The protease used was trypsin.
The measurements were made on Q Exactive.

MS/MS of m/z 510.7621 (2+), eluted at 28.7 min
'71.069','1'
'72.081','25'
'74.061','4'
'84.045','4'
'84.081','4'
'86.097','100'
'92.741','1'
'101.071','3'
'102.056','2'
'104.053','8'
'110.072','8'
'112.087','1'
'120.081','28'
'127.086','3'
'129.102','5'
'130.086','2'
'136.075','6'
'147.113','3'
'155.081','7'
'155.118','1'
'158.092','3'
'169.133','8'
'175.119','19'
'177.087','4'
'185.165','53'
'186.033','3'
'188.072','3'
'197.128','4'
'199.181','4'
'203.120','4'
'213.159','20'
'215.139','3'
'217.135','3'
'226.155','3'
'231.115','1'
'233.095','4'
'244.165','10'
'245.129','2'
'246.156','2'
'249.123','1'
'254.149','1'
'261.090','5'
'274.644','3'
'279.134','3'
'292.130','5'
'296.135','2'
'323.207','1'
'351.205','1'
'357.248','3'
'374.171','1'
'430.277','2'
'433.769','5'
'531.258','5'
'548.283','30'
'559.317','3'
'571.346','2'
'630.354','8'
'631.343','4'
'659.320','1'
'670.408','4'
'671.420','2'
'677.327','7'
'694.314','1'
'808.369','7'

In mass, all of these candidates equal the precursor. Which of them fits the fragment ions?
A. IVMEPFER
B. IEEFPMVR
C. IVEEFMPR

IVMEPFER, choice A. b and y ions matched to peaks: 6 for A, 1 for B and 3 for C.

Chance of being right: 90%
Fragment matches:
  175.119 y1
  548.283 y4
  274.644 y4++
  677.327 y5
  808.369 y6
  213.159 b2
  158.092 y1-NH3
  531.258 y4-NH3
  659.320 y5-H2O
  185.165 a2
  203.120 int. VM-CO
  217.135 int. PF-CO
  231.115 int. VM
  233.095 int. ME-CO
  245.129 int. PF
  261.090 int. ME
  374.171 int. EPF
  72.081 imm. V
  84.045 imm. E-H2O
  86.097 imm. L/I
  102.056 imm. E
  104.053 imm. M
  112.087 imm. R-NH3
  120.081 imm. F